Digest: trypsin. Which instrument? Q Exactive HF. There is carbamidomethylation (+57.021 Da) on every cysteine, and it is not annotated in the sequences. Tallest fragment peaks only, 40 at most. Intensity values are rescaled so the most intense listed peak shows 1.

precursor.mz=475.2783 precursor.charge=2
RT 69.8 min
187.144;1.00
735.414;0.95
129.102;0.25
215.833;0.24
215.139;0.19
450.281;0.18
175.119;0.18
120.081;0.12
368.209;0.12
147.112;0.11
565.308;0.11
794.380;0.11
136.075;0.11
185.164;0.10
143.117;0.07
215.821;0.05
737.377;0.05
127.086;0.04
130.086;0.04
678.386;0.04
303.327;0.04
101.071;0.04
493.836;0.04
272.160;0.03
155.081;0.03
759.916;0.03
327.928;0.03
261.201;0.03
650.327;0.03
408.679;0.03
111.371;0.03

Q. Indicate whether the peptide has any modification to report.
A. No modification to report.

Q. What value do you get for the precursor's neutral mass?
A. 948.542 Da, found by subtracting 1.00728 from the m/z and multiplying the difference by 2.

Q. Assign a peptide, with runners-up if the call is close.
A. TIGLDFKR
Certainty: 98%
Not ruled out: none

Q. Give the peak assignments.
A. {"y1": 175.119, "y3": 450.281, "y4": 565.308, "y5": 678.386, "y6": 735.414, "y6(2+)": 368.209, "b2": 215.139, "b3": 272.160, "a2": 187.144, "imm(F)": 120.081}

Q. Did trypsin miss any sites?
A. 1 missed: after K7.